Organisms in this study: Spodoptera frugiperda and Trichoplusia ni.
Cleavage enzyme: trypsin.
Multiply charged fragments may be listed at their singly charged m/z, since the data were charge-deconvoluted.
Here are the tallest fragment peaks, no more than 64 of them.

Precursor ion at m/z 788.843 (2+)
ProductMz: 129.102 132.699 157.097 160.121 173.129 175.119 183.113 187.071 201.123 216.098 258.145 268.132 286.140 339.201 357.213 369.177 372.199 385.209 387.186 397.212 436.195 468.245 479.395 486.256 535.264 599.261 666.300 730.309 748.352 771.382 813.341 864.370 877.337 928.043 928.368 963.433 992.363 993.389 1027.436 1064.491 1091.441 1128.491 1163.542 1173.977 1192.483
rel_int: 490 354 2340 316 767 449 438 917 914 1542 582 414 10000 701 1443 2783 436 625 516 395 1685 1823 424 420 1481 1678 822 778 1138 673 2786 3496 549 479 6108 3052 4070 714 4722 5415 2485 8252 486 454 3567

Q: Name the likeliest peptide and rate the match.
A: VGEVTVDM[Oxidation]MYGGM[Oxidation]R 85% or VGEVTVDMM[Oxidation]YGGM[Oxidation]R 15%
The site of the modification is ambiguous.

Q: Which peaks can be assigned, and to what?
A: 129.102 (a2); 157.097 (b2); 175.119 (y1); 258.145 (a3); 268.132 (b3-18); 286.140 (b3); 357.213 (a4); 372.199 (y4-64); 385.209 (b4); 387.186 (int GEVT); 436.195 (y4); 468.245 (b5-18); 486.256 (b5); 535.264 (y5-64); 599.261 (y5); 666.300 (y6-64); 813.341 (y7-64); 877.337 (y7); 928.368 (y8-64); 992.363 (y8); 1027.436 (y9-64); 1091.441 (y9); 1192.483 (y10)

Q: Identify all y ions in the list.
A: y1, y4, y5, y7, y8, y9 and y10.

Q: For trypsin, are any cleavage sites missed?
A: No missed sites.

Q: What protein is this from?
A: Citrate synthase (LOC118262833, A0A2H1VNY9, Spodoptera frugiperda), residues 62 to 75; number of other genes with the same peptide: 1.